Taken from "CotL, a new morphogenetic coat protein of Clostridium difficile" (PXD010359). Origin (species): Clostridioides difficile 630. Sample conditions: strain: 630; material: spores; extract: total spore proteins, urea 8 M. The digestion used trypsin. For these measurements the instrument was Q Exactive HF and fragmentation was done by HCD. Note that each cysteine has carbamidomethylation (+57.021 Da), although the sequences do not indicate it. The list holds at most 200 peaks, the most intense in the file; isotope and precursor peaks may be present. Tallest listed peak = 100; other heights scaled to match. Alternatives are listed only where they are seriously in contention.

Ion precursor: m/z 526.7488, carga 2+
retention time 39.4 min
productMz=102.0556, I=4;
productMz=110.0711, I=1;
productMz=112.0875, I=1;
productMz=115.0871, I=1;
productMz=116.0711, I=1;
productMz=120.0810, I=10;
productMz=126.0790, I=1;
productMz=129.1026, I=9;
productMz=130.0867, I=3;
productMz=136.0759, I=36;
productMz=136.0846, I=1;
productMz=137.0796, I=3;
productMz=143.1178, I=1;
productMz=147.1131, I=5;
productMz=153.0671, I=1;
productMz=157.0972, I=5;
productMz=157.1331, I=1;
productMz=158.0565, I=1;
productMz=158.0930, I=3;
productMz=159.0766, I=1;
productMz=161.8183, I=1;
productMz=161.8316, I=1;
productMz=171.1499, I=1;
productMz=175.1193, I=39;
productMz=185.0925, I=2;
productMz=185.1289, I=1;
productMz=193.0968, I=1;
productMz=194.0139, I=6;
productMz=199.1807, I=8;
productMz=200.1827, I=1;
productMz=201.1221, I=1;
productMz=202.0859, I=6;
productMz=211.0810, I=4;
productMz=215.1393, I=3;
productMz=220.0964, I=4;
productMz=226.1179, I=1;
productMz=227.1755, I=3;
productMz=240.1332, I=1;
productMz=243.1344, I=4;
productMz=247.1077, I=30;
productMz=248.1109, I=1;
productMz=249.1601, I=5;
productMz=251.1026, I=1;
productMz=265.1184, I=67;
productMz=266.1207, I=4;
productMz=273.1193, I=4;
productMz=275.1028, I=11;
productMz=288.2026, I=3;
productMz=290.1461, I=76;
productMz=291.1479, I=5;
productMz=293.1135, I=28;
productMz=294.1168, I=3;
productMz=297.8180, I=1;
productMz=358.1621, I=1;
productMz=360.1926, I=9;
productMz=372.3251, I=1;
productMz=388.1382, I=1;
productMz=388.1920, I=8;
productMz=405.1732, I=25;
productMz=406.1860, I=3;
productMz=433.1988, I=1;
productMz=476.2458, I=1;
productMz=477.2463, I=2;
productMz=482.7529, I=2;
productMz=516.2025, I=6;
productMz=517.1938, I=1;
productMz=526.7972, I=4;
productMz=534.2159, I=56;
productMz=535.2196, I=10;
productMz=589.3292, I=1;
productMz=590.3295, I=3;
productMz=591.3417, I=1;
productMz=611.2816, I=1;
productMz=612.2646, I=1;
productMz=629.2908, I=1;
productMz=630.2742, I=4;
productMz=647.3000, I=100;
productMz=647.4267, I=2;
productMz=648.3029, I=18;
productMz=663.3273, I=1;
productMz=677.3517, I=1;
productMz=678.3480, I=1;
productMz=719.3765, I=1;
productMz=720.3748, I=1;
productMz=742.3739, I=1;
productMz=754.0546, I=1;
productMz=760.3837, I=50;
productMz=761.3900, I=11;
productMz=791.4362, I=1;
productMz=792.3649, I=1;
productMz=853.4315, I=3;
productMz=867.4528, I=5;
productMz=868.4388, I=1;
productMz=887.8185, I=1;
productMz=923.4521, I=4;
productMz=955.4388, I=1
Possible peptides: {"EYILEDDR": 0.99}
Modified residues: none; Error: +0.8 ppm; Bond coverage: 7 of 7; Measured neutral mass: 1051.483 Da
Interpreted peaks: 102.0556 (a1), 112.0875 (immonium R-NH3), 136.0759 (immonium Y), 137.0796 (immonium Y M+1), 158.0930 (y1-NH3), 175.1193 (y1), 199.1807 (IL-CO internal), 200.1827 (IL-CO internal M+1), 215.1393 (LE-CO internal), 227.1755 (IL internal), 243.1344 (LE internal), 265.1184 (a2), 266.1207 (a2 M+1), 273.1193 (y2-NH3), 275.1028 (b2-H2O), 290.1461 (y2), 291.1479 (y2 M+1), 293.1135 (b2), 294.1168 (b2 M+1), 358.1621 (LED internal), 405.1732 (y3), 516.2025 (y4-H2O), 517.1938 (y4-NH3), 534.2159 (y4), 535.2196 (y4 M+1), 629.2908 (y5-H2O), 630.2742 (y5-NH3), 647.3000 (y5), 648.3029 (y5 M+1), 742.3739 (y6-H2O), 760.3837 (y6), 761.3900 (y6 M+1), 923.4521 (y7)